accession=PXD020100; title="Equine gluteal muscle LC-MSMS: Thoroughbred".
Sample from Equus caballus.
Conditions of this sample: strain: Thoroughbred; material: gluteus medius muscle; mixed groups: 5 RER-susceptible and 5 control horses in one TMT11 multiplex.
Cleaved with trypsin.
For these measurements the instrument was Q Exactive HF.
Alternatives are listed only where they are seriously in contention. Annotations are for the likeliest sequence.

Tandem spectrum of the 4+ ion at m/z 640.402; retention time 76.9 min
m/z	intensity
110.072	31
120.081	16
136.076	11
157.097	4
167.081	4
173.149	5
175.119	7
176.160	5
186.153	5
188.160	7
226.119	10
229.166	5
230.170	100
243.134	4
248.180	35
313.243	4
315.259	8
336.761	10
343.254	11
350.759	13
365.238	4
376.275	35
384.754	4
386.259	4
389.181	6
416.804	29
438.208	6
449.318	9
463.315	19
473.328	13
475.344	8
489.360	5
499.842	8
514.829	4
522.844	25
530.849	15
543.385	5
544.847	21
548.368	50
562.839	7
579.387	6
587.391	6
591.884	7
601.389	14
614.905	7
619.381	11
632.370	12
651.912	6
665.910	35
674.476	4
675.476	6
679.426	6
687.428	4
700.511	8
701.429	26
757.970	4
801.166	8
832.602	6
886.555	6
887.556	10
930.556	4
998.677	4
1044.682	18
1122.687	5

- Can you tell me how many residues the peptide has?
  14 residues.

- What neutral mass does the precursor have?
  2557.579 Da, the result of (m/z minus 1.00728) times 4.

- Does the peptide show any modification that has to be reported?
  Modified: yes (a TMT 6/10/11-plex tag on the N-terminus, a TMT 6/10/11-plex tag on K2, a TMT 6/10/11-plex tag on K12 and a TMT 6/10/11-plex tag on K14).

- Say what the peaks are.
  136.076 -> imm Y, 230.170 -> whole tag, 315.259 -> a1, 343.254 -> b1, 350.759 -> b2^2, 376.275 -> y1, 389.181 -> int. PQY, 416.804 -> y3^2, 463.315 -> b4^2, 475.344 -> y2, 522.844 -> y5^2, 544.847 -> b5^2, 579.387 -> y6^2, 601.389 -> b6^2, 614.905 -> y7^2, 665.910 -> b7^2, 679.426 -> y8^2, 700.511 -> b2, 701.429 -> b8^2, 757.970 -> b9^2, 832.602 -> y3, 1044.682 -> y5

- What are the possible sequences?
  (tmt)-LK(tmt)PQYLEALPDK(tmt)VK(tmt)
Estimated confidence: high

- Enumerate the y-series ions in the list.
  y1, y2, y3, y5, y6, y7 and y8.

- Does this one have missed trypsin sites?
  Missed after K12; count 1.